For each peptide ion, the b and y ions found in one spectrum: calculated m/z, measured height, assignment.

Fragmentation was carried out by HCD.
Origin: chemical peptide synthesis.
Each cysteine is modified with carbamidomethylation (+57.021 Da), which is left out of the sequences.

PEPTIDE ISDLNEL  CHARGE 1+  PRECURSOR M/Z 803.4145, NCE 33
201.123 260 <b2>
261.145 30 <y2>
316.150 999 <b3>
375.187 80 <y3>
429.234 80 <b4>
543.277 80 <b5>
672.320 120 <b6>

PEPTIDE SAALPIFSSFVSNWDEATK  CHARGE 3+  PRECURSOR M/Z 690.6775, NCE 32
147.113 120 <y1>
159.076 529 <b2>
230.114 999 <b3>
248.160 20 <y2>
343.198 110 <b4>
375.177 20 <y6++>
440.250 40 <b5>
448.240 20 <y4>
553.334 40 <b6>
563.267 50 <y5>
749.346 30 <y6>
863.389 30 <y7>
864.417 30 <y15++>
950.421 100 <y8>
1049.490 40 <y9>
1196.558 20 <y10>
1370.622 20 <y12>
1517.691 30 <y13>

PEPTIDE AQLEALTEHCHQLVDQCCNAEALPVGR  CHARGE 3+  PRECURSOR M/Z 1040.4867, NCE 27
200.103 312 <b2>
232.140 125 <y2>
313.187 125 <b3>
428.262 999 <y4>
442.230 94 <b4>
513.267 94 <b5>
541.346 156 <y5>
612.383 187 <y6>
626.351 62 <b6>
709.828 250 <b12++>
741.425 156 <y7>
766.370 281 <b13++>
812.462 94 <y8>
815.904 250 <b14++>
873.417 250 <b15++>
926.505 125 <y9>
937.447 125 <b16++>
1017.462 94 <b17++>
1063.980 31 <y18++>
1086.536 156 <y10>
1097.477 31 <b18++>
1132.510 62 <y19++>
1154.499 62 <b19++>
1190.017 62 <b20++>
1246.567 125 <y11>
1247.555 250 <y21++>
1254.539 62 <b21++>
1290.057 94 <b22++>
1304.097 94 <y22++>
1339.615 94 <y23++>
1346.599 156 <b23++>
1374.625 125 <y12>
1404.136 94 <y24++>
1460.679 94 <y25++>
1489.652 187 <y13>
1588.721 94 <y14>
1630.801 31 <b14>

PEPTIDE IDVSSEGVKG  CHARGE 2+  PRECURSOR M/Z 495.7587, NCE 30
204.134 270 <y2>
229.118 899 <b2>
303.203 30 <y3>
328.187 100 <b3>
360.224 150 <y4>
381.703 40 <y8++>
415.219 20 <b4>
439.217 10 <y9++>
489.267 70 <y5>
576.299 290 <y6>
663.331 899 <y7>
762.399 999 <y8>
877.426 989 <y9>

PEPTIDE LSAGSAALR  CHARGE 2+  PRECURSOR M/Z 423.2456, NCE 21
175.119 20 <y1>
201.123 490 <b2>
272.160 20 <b3>
288.203 20 <y2>
323.188 50 <y7++>
329.182 30 <b4>
359.240 60 <y3>
366.704 70 <y8++>
416.214 10 <b5>
430.277 110 <y4>
517.309 120 <y5>
574.331 440 <y6>
645.368 999 <y7>
732.400 509 <y8>

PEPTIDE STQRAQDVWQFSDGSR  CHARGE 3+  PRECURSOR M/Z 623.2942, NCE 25
175.119 10 <y1>
189.087 40 <b2>
319.172 110 <y3>
334.654 60 <y6++>
394.188 150 <b7++>
398.683 70 <y7++>
434.199 110 <y4>
443.723 170 <b8++>
473.247 30 <b4>
491.723 190 <y8++>
521.231 450 <y5>
536.762 290 <b9++>
541.257 10 <y9++>
544.284 30 <b5>
600.791 280 <b10++>
668.300 999 <y6>
672.342 80 <b6>
674.326 90 <b11++>
787.369 290 <b7>
796.358 509 <y7>
840.398 70 <y14++>
886.438 929 <b8>
982.438 310 <y8>
1072.517 210 <b9>
1200.576 60 <b10>

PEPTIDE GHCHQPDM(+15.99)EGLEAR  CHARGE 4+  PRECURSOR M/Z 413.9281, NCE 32
175.119 310 <y1>
178.063 80 <b3++>
195.088 230 <b2>
244.645 10 <y4++>
246.156 639 <y2>
246.592 20 <b4++>
278.110 20 <b7+++>
310.622 160 <b5++>
327.122 50 <b8+++>
355.118 90 <b3>
359.148 30 <b6++>
370.136 30 <b9+++>
375.199 999 <y3>
416.661 769 <b7++>
488.283 380 <y4>
490.179 609 <b8++>
492.177 120 <b4>
545.304 190 <y5>
554.700 100 <b9++>
583.211 100 <b10++>
620.236 290 <b5>
674.347 30 <y6>
832.315 50 <b7>

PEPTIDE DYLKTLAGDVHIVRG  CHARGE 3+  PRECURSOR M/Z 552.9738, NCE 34
232.140 83 <y2>
279.098 680 <b2>
291.180 999 <y5++>
331.209 347 <y3>
340.714 749 <y6++>
392.182 83 <b3>
398.227 69 <y7++>
426.738 180 <y8++>
444.293 902 <y4>
462.257 389 <y9++>
518.799 305 <y10++>
520.277 42 <b4>
569.322 583 <y11++>
581.352 583 <y5>
607.314 69 <b11++>
621.324 111 <b5>
633.370 666 <y12++>
680.420 194 <y6>
689.912 166 <y13++>
734.408 83 <b6>
795.447 83 <y7>
805.445 28 <b7>
852.469 333 <y8>
862.467 55 <b8>
923.506 416 <y9>
977.494 166 <b9>
1036.590 111 <y10>
1076.562 55 <b10>
1137.637 125 <y11>